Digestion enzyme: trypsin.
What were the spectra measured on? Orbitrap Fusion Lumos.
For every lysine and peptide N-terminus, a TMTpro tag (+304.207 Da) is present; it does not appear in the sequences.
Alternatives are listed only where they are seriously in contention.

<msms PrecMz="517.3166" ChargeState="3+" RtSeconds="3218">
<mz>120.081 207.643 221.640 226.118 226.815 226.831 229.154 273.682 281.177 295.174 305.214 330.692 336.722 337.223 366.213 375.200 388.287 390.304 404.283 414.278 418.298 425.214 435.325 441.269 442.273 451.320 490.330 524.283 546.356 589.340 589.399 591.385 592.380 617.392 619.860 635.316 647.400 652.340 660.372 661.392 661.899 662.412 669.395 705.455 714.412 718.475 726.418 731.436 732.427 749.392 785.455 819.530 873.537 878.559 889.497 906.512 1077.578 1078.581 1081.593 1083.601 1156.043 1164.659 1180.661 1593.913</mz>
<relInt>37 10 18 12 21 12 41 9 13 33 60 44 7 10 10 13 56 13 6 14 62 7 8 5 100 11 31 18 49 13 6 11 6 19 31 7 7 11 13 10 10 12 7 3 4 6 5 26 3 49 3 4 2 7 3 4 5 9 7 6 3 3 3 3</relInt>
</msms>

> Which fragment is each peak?
120.081 F immonium; 221.640 b1++; 229.154 y2; 295.174 b2++; 305.214 intact tag; 330.692 b3++; 366.213 b4++; 414.278 a1; 442.273 b1; 589.340 b2; 660.372 b3; 661.392 b7++; 661.899 b7++ M+1; 662.412 ATGK internal; 718.475 y4; 819.530 y5; 873.537 y6-NH3

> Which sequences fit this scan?
HFAATGKPL (99%)

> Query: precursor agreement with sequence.
Calculated m/z 517.3164 implies an error of +0.4 ppm.